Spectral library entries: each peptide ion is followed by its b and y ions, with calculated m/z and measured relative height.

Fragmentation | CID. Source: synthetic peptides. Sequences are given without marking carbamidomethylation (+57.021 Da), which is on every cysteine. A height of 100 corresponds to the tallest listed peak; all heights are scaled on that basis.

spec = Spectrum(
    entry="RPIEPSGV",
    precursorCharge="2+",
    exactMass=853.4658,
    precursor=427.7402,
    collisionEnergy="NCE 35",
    data=[(175.108, 24, "y2+"), (254.161, 17, "b2+"), (262.140, 3, "y3+"), (297.174, 1, "b5++"), (340.690, 10, "b6++"), (359.193, 93, "y4+"), (367.245, 19, "b3+"), (369.201, 20, "b7++"), (488.235, 11, "y5+"), (496.288, 100, "b4+"), (593.341, 4, "b5+"), (601.319, 4, "y6+"), (680.373, 57, "b6+"), (737.394, 49, "b7+")]
)

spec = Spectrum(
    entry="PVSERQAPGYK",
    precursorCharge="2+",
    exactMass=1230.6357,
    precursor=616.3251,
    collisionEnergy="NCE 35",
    data=[(197.128, 6, "b2+"), (284.160, 3, "b3+"), (310.176, 8, "y2+"), (367.198, 7, "y3+"), (384.704, 3, "b7++"), (410.227, 2, "y7++"), (413.203, 6, "b4+"), (433.230, 3, "b8++"), (461.741, 8, "b9++"), (464.250, 86, "y4+"), (474.749, 2, "y8++"), (518.265, 35, "y9++"), (535.287, 8, "y5+"), (543.272, 17, "b10++"), (567.799, 15, "y10++"), (569.304, 10, "b5+"), (663.346, 3, "y6+"), (697.363, 11, "b6+"), (768.400, 100, "b7+"), (819.447, 18, "y7+"), (865.453, 5, "b8+"), (922.474, 18, "b9+"), (948.490, 4, "y8+"), (1035.522, 31, "y9+"), (1085.537, 37, "b10+"), (1134.590, 4, "y10+")]
)

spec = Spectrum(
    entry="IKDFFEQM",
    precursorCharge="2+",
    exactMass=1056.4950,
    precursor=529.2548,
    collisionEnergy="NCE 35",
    data=[(150.058, 7, "y1+"), (242.186, 51, "b2+"), (278.117, 42, "y2+"), (357.213, 10, "b3+"), (390.700, 14, "b6++"), (407.159, 42, "y3+"), (454.729, 66, "b7++"), (472.713, 10, "y7++"), (504.282, 59, "b4+"), (554.228, 52, "y4+"), (651.350, 93, "b5+"), (701.296, 7, "y5+"), (780.393, 81, "b6+"), (816.323, 89, "y6+"), (908.451, 100, "b7+"), (944.418, 19, "y7+")]
)

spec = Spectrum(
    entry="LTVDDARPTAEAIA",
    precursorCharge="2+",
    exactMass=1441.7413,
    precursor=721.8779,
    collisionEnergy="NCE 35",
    data=[(429.234, 2, "b4+"), (474.256, 1, "y5+"), (520.772, 2, "b10++"), (544.261, 2, "b5+"), (575.304, 2, "y6+"), (585.293, 6, "b11++"), (615.298, 4, "b6+"), (620.812, 96, "b12++"), (665.336, 2, "y13++"), (672.356, 11, "y7+"), (677.354, 100, "b13++"), (771.400, 10, "b7+"), (828.457, 2, "y8+"), (899.495, 2, "y9+"), (969.500, 2, "b9+"), (1014.521, 2, "y10+"), (1040.537, 5, "b10+"), (1129.548, 1, "y11+"), (1169.580, 6, "b11+"), (1228.617, 1, "y12+"), (1240.617, 16, "b12+")]
)

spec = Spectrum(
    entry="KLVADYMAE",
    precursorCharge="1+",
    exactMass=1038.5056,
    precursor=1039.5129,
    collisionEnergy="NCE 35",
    data=[(341.255, 2, "b3+"), (350.138, 3, "y3+"), (412.292, 6, "b4+"), (527.319, 23, "b5+"), (690.382, 28, "b6+"), (699.265, 2, "y6+"), (798.334, 4, "y7+"), (821.423, 74, "b7+"), (892.460, 100, "b8+"), (911.418, 4, "y8+")]
)

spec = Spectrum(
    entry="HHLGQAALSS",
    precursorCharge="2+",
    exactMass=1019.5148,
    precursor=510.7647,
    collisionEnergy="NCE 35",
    data=[(193.082, 15, "y2+"), (275.125, 4, "b2+"), (306.166, 5, "y3+"), (322.667, 6, "b6++"), (358.185, 27, "b7++"), (377.203, 2, "y4+"), (388.209, 4, "b3+"), (414.727, 71, "b8++"), (445.231, 7, "b4+"), (448.240, 3, "y5+"), (458.243, 100, "b9++"), (573.289, 4, "b5+"), (633.320, 2, "y7+"), (644.326, 6, "b6+"), (715.363, 29, "b7+"), (746.404, 2, "y8+"), (828.448, 36, "b8+")]
)

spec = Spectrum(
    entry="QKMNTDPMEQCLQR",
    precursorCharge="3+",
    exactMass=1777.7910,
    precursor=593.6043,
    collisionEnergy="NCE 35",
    data=[(175.119, 5, "y1+"), (288.650, 2, "y4++"), (303.178, 14, "y2+"), (352.679, 6, "y5++"), (359.663, 5, "b6++"), (388.201, 1, "b3+"), (408.189, 3, "b7++"), (416.262, 13, "y3+"), (417.200, 9, "y6++"), (473.710, 7, "b8++"), (482.721, 4, "y7++"), (502.244, 3, "b4+"), (531.247, 100, "y8++"), (538.231, 19, "b9++"), (576.292, 38, "y4+"), (602.260, 3, "b10++"), (603.292, 2, "b5+"), (639.284, 2, "y10++"), (682.276, 9, "b11++"), (696.306, 1, "y11++"), (704.351, 33, "y5+"), (718.319, 26, "b6+"), (738.818, 12, "b12++"), (761.826, 6, "y12++"), (802.847, 21, "b13++"), (815.372, 3, "b7+"), (833.393, 21, "y6+"), (946.412, 6, "b8+"), (964.434, 3, "y7+"), (1061.487, 9, "y8+"), (1075.455, 2, "b9+")]
)

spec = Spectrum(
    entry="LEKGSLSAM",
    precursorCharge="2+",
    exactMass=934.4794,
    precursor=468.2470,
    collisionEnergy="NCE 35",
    data=[(150.058, 64, "y1+"), (221.095, 14, "y2+"), (243.134, 18, "b2+"), (308.127, 7, "y3+"), (371.229, 32, "b3+"), (393.721, 25, "b8++"), (411.705, 4, "y8++"), (421.212, 11, "y4+"), (428.250, 4, "b4+"), (515.282, 4, "b5+"), (565.265, 7, "y6+"), (628.366, 21, "b6+"), (693.360, 36, "y7+"), (715.398, 29, "b7+"), (786.436, 100, "b8+"), (822.403, 25, "y8+")]
)

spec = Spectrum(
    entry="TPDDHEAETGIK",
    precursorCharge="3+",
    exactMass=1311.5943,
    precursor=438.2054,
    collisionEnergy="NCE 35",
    data=[(147.113, 1, "y1+"), (199.108, 4, "b2+"), (283.614, 5, "b5++"), (317.218, 2, "y3+"), (348.135, 6, "b6++"), (374.198, 2, "y7++"), (383.654, 4, "b7++"), (418.266, 8, "y4+"), (429.162, 4, "b4+"), (442.727, 2, "y8++"), (448.175, 1, "b8++"), (500.241, 11, "y9++"), (527.210, 2, "b10++"), (547.309, 5, "y5+"), (557.754, 51, "y10++"), (566.221, 5, "b5+"), (606.281, 100, "y11++"), (618.346, 11, "y6+"), (747.388, 4, "y7+")]
)

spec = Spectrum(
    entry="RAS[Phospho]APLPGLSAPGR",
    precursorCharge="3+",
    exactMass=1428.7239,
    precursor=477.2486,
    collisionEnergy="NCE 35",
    data=[(175.119, 2, "y1+"), (200.619, 2, "y4++"), (244.135, 1, "y5++"), (282.121, 1, "b5++"), (300.677, 3, "y6++"), (329.193, 35, "y3+"), (338.663, 3, "b6++"), (377.714, 100, "y8++"), (387.189, 4, "b7++"), (400.230, 21, "y4+"), (415.700, 7, "b8++"), (434.256, 1, "y9++"), (466.181, 4, "b4+"), (487.262, 43, "y5+"), (515.758, 14, "b10++"), (551.276, 18, "b11++"), (563.234, 4, "b5+"), (600.346, 4, "y6+"), (601.800, 2, "y12++"), (628.313, 3, "b13++"), (637.319, 10, "y13++"), (657.368, 12, "y7+"), (676.318, 58, "b6+"), (754.421, 4, "y8+"), (830.392, 10, "b8+")]
)

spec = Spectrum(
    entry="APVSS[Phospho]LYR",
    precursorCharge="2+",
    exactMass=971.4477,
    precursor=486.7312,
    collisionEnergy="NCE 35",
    data=[(169.097, 30, "b2+"), (175.119, 5, "y1+"), (268.166, 100, "b3+"), (338.182, 10, "y2+"), (355.198, 64, "b4+"), (402.686, 27, "y6++"), (451.266, 50, "y3+"), (618.265, 1, "y4+"), (635.280, 3, "b6+"), (705.297, 8, "y5+"), (798.343, 2, "b7+"), (804.365, 2, "y6+")]
)

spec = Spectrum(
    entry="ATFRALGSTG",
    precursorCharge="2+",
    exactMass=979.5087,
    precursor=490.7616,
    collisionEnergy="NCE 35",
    data=[(173.092, 5, "b2+"), (177.087, 12, "y2+"), (264.119, 7, "y3+"), (320.160, 1, "b3+"), (321.140, 13, "y4+"), (330.695, 1, "b6++"), (331.185, 1, "y7++"), (359.206, 4, "b7++"), (402.722, 6, "b8++"), (404.719, 11, "y8++"), (434.225, 13, "y5+"), (453.246, 54, "b9++"), (455.243, 10, "y9++"), (476.262, 11, "b4+"), (505.262, 3, "y6+"), (547.299, 9, "b5+"), (660.383, 100, "b6+"), (661.363, 40, "y7+"), (717.404, 32, "b7+"), (804.436, 39, "b8+"), (808.431, 18, "y8+")]
)